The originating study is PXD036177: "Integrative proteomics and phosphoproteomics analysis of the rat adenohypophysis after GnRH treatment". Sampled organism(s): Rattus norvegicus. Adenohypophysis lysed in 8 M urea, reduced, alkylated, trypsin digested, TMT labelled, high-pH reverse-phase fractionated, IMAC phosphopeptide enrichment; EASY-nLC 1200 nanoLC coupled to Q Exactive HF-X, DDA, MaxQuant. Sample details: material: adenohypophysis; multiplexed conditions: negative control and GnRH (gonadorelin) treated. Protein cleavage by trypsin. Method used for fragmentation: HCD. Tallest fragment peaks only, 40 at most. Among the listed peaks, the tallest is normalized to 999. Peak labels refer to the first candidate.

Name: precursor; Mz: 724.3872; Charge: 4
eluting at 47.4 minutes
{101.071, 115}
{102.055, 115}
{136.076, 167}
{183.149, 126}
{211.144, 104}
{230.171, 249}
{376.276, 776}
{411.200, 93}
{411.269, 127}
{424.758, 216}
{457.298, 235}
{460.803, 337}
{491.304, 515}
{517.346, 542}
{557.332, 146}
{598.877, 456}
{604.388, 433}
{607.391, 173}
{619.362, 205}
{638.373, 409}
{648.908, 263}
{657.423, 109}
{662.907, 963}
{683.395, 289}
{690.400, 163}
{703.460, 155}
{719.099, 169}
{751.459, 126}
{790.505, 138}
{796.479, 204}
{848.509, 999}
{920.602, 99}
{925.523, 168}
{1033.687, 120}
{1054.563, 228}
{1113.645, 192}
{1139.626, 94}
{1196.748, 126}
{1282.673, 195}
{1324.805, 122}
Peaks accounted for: y1 at 376.276, y2 at 491.304, y3 at 604.388, y4 at 703.460, y8 at 1113.645, y8 2+ at 557.332, b2 at 457.298, b4 at 683.395, b5 at 796.479, b6 at 925.523, b7 at 1054.563, b9 at 1282.673, internal PGQQ at 411.200, Q immonium at 101.071, E immonium at 102.055, whole tag at 230.171
Proposed sequence: [+229.1629]-VQPEIEELDPSPSMPGQQVLDK[+229.1629]
Estimated probability: 99%
Runners-up: none
Modified residues: a TMT 6/10/11-plex tag on the N-terminus and a TMT 6/10/11-plex tag on K22 | Molecular formula: C121[13C]8H210N28[15N]2O42S | Monoisotopic mass: 2893.5149 Da | Precursor error: +1.7 ppm | Bond coverage: 11 of 21 | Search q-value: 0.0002 | Source protein: Synaptotagmin-5 (Syt5, P47861) | Protein positions: 85-106 | Taxon: Rattus norvegicus | Observed mass: 2893.520 Da | Stretches of unproven order: V1-Q2, P3-E4, L8-D9, P10-M14, P15-Q18